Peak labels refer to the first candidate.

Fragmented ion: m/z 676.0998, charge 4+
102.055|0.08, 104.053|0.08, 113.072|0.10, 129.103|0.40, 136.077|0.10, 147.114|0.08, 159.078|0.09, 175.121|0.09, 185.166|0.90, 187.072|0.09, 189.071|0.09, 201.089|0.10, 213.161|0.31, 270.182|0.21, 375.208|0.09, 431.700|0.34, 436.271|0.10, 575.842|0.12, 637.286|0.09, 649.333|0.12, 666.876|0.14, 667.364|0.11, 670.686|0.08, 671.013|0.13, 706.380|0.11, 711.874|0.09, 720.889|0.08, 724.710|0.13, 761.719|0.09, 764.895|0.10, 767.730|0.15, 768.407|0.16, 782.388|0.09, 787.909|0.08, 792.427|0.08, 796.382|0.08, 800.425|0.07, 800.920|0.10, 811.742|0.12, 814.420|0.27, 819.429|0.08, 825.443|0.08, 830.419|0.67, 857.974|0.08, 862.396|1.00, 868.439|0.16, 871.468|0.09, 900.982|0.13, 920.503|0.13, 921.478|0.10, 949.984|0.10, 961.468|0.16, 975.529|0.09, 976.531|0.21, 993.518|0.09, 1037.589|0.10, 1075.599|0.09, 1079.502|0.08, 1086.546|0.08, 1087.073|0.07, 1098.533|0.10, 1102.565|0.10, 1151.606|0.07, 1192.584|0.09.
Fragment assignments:
imm E	102.055
imm M	104.053
imm Y	136.077
int(AD-28)	159.078
y1	175.121
a2	185.166
int(AD)	187.072
int(GM)	189.071
int(EA)	201.089
b2	213.161
b3	270.182
y7^2	431.700
int(KAHV)	436.271
y5	637.286
y11^2	649.333
y19^3	724.710
y20^3	767.730
y14^2	819.429
y22^3	830.419
y7	862.396
y15^2	900.982
b17^2	920.503
y8	961.468
y17^2	993.518
y19^2	1086.546
y9	1098.533
b11	1192.584
Peptide matches:
  VLGMEADGKYQVIKAHVPQAEMMR, very strong, 99%
Modified residues: none; Chemical formula: C117H193N33O34S3; Precursor error: +5.6 ppm; Share of listed intensity explained: 57%; Bond coverage: 14 of 23; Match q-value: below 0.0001; Source protein: Elongation factor G (DEACI_2069, A0A8S0VWZ4); Protein positions: 607-630; Observed mass: 2700.370 Da; Order not shown by the fragments: V1-L2, A6-D7, G8-K9, V12-I13, K14-A15, P18-Q19, A20-M23

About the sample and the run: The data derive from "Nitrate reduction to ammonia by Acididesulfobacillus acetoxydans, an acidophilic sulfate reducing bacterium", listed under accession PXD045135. Organism(s): Acididesulfobacillus acetoxydans. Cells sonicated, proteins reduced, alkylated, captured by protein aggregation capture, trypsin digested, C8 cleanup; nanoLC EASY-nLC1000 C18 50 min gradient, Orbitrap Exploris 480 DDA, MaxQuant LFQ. Recorded for this sample: strain: DSM 29876; material: cells; medium: anoxic basal medium with glycerol and yeast extract; time: mid-exponential phase; treatment: sulfate as electron acceptor (20 mM sulfate). The proteins were cleaved with trypsin. Acquisition: HCD on Orbitrap Exploris 480.